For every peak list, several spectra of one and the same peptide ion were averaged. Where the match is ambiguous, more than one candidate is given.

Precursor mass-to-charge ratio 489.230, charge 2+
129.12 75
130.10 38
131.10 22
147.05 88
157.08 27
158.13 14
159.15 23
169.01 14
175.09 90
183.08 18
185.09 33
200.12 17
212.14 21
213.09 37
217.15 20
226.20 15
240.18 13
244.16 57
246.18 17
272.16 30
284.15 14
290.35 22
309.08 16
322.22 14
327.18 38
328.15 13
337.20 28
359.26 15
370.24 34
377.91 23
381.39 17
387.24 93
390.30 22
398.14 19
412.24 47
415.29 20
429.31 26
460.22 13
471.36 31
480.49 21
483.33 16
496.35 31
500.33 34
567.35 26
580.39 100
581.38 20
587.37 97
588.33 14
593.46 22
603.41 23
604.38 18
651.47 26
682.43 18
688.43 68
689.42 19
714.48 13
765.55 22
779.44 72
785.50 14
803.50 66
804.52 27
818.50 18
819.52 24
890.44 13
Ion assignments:
y3 +PDR: 387.24
y4 +L: 500.33
y5 +S: 587.37
y6 +T: 688.43
y7 +D: 803.50
y8 +S: 890.44
y4-17: 483.33
b2-18: 157.08
b5-18: 460.22
a2: 147.05
b2 or y1: 175.09
b3-18 or y2-18: 272.16
y2 or b3: 290.35
precursor-18^2+: 480.49
y5 isotope: 588.33
y6 isotope: 689.42
y7 isotope: 804.52
First choice: SSDTSLPDR
Assignment confidence: 0.99
Mods: none | Molecular formula: C38H64N12O18 | Monoisotopic mass: 976.4462 Da | Matched intensity: 37%

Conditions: Taxonomy: Zea mays. The spectra were recorded with HCD fragmentation. Expect fragment mass errors of up to 0.5 m/z.